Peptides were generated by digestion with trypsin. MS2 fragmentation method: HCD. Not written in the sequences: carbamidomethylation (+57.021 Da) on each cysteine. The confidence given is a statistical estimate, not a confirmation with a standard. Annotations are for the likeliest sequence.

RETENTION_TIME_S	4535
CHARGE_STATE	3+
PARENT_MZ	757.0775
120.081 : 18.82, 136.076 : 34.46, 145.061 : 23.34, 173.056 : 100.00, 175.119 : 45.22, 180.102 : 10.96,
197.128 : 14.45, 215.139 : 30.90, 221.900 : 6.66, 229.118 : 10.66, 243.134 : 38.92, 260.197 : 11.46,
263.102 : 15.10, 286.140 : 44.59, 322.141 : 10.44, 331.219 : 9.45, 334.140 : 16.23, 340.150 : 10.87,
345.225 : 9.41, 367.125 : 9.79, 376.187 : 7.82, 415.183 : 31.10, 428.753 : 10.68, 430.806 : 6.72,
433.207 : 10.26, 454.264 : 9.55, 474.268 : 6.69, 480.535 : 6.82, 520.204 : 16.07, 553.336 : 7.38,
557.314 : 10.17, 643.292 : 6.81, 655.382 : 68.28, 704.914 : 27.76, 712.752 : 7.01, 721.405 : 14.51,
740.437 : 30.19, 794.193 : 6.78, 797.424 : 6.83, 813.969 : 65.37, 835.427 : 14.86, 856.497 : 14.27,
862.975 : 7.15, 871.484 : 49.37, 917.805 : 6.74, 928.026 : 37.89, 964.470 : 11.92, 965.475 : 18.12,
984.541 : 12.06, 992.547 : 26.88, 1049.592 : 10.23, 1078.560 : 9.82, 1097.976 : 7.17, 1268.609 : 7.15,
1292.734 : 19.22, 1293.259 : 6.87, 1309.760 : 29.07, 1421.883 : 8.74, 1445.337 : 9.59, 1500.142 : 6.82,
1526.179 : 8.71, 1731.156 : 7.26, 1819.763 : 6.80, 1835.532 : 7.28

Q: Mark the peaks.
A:
120.081  Imm-F
145.061  a1+
173.056  b1+
175.119  y1+
197.128  int VP
215.139  int IE-CO
229.118  int LD
243.134  int IE
263.102  int DF
286.140  b2+
331.219  y2+
334.140  int DFA
376.187  int LDF
415.183  b3+
428.753  y7++
433.207  int DFAV
454.264  int PLKD
553.336  int PLKDV
557.314  y4+
643.292  b5+
655.382  y11++
704.914  y12++
740.437  y13++
813.969  y14++
856.497  y7+
862.975  y15-NH3++
871.484  y15++
928.026  y16++
992.547  y17++
1292.734  y11-NH3+
1309.760  y11+

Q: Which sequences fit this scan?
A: (+43.01)-EIELDFAVPLKDVTVPERR, 0.99

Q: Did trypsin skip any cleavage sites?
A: The enzyme failed to cut after K11 and R18, giving a count of 2.

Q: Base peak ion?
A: The peak at m/z 173.056 comes from b1+, that is, the first residue (E), charge 1+.

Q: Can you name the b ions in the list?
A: b1, b2, b3 and b5.

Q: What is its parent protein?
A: Titin (TTN, Q8WZ42), residues 12410 to 12428.